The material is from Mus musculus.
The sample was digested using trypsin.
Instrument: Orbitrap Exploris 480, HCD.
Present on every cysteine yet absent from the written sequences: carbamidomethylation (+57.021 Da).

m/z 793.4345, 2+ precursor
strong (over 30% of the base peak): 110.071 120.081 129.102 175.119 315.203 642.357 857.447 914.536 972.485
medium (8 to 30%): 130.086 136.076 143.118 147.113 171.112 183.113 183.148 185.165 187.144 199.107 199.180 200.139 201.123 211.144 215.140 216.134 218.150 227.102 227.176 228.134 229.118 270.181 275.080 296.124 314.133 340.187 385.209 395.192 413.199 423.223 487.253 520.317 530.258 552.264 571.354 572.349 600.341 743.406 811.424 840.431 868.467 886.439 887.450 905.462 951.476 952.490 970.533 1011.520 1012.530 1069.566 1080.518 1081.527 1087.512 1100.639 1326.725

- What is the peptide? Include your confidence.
  KMPESVPLEFIPAK
Confidence: 0.99
Alternatives: -

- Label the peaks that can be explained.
  120.081 (imm F), 129.102 (y1-H2O), 130.086 (y1-NH3), 147.113 (y1), 200.139 (y2-H2O), 201.123 (y2-NH3), 218.150 (y2), 296.124 (int PES-H2O), 314.133 (int PES), 315.203 (y3), 340.187 (int PLE), 487.253 (int PLEF), 600.341 (int PLEFI), 914.536 (y8), 1011.520 (b9), 1012.530 (b9 13C), 1100.639 (y10), 1326.725 (y12)
Probable second peptide in the scan: LLSKEPSPPIDEVINTPGVVDR, 3+, precursor 792.43. Ions: 175.119 (y1), 227.176 (b2), 642.357 (y6), 743.406 (y7), 857.447 (y8), 970.533 (y9)